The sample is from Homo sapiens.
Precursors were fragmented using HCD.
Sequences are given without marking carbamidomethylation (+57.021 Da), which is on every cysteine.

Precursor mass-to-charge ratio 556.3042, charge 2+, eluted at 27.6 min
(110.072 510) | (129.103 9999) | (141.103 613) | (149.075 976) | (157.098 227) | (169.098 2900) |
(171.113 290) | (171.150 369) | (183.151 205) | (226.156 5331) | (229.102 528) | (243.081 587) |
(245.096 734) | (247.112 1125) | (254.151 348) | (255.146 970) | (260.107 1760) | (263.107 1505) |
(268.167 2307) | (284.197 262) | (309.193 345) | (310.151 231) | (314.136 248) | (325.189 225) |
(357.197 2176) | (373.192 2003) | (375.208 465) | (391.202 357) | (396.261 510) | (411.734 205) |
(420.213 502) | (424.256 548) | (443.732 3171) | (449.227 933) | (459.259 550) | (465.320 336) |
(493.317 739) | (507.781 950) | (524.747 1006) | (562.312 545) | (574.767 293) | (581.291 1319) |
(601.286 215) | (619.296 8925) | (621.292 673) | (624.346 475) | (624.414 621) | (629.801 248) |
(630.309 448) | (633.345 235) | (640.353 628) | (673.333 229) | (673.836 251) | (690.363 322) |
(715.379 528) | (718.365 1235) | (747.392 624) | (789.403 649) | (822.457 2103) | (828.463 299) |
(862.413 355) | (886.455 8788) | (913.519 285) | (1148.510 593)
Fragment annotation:
- y2 +PM, 247.112
- y3 +K, 375.208
- y5 +PM[+15.9949], 619.296
- y5 2+, 310.151
- y6 +V, 718.365
- y7 +A, 789.403
- y8 +P, 886.455
- y8 2+, 443.732
- y9 2+ +K, 507.781
- b2 +PK, 226.156
- b5 +PAV, 493.317
- y2-H2O, 229.102
- y3-H2O, 357.197
- y8-CH4SO, 822.457
- y8-CH4SO 2+, 411.734
- a5, 465.320
- PA-CO internal, 141.103
- PA internal, 169.098
- AV internal, 171.113
- PM[+15.9949] internal, 245.096
- PAV internal, 268.167
- PM[+15.9949]K internal, 373.192
- KPAV internal, 396.261
- PAVPM[+15.9949]K internal, 640.353
Interpretation: PKPAVPM[+15.9949]KPM [low]; else PKPAVPMKPM[+15.9949] [low]
These differ only in where the modification sits.
Protein: Neuronal-specific septin-3 (SEPTIN3, Q9UH03); Position in protein: 23-32